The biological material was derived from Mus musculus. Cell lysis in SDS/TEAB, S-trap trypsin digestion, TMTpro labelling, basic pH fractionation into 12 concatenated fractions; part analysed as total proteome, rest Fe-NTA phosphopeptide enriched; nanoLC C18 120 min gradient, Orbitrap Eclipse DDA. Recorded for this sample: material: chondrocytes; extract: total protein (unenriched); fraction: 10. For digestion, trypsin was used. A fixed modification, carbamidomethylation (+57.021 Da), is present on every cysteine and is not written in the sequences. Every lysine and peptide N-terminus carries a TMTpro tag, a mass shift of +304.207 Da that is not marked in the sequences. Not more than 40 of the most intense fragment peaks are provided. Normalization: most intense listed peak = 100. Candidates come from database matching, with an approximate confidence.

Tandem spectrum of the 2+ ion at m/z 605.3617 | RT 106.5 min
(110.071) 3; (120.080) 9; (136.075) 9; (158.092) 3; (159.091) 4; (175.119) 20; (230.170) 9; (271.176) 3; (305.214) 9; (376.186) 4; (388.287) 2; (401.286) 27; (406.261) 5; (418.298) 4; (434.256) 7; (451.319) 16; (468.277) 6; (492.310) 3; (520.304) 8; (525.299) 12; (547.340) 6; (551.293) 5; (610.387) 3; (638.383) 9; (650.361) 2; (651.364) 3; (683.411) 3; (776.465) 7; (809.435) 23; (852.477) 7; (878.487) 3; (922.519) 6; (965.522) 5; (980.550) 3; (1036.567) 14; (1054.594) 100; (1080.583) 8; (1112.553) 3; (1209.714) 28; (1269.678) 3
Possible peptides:
  EIFDLIR: 99%
Elemental formula: C50[13C]7H93N11[15N]2O15; Intensity explained: 39%; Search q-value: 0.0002; Protein match: Cytosolic iron-sulfur assembly component 2B (Ciao2b, Q9D187); Measured neutral mass: 1208.709 Da
Peaks accounted for: 120.080 Imm-F | 158.092 y1-NH3 | 175.119 y1 | 271.176 y2-NH3 | 305.214 cleaved tag | 376.186 IFD internal | 401.286 y3 | 406.261 a1 | 434.256 b1 | 547.340 b2 | 776.465 y6 | 809.435 b4 | 922.519 b5 | 1209.714 prec